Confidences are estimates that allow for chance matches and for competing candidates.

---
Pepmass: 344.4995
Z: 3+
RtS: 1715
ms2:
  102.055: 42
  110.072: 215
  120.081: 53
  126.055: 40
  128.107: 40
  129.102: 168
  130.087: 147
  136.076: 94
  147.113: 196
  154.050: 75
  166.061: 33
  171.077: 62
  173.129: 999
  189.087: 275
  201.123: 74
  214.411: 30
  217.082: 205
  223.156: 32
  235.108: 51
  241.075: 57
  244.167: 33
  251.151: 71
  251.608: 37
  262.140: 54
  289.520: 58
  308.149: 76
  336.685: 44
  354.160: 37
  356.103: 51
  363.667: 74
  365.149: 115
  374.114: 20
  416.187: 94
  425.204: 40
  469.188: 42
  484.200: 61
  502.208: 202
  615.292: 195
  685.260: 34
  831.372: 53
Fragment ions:
y1 +K	147.113
y2 +D	262.140
y3 +C	365.149
y4 +H	502.208
y4^2	251.608
y5 +L	615.292
y5^2	308.149
y7 +SE	831.372
y7^2	416.187
b2 +SL	201.123
y1-H2O	129.102
y1-NH3	130.087
y4-H2O	484.200
y6-H2O^2	363.667
a2	173.129
int SE-CO	189.087
int SE	217.082
int LH-CO	223.156
int HC	241.075
int LH	251.151
int LHC	354.160
int HCD	356.103
int LHCD	469.188
immonium E	102.055
immonium H	110.072
Candidate: SLSELHCDK
Certainty: high, 99%
Elemental formula: C42H70N12O16S; Mass error: +1.3 ppm; Backbone bonds with an ion: 6 of 8; Termini: one end was not made by the enzyme; Order taken from the database: S1-L2, S3-E4

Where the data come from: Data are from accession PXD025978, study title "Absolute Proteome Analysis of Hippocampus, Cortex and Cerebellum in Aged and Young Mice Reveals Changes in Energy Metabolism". The biological source of the sample is Mus musculus. The sample: strain: C57BL/10J; extract: SDS lysate, MED FASP LysC and trypsin digest. Protease for the digest: trypsin. Spectra were acquired by HCD fragmentation; the instrument was Q Exactive HF.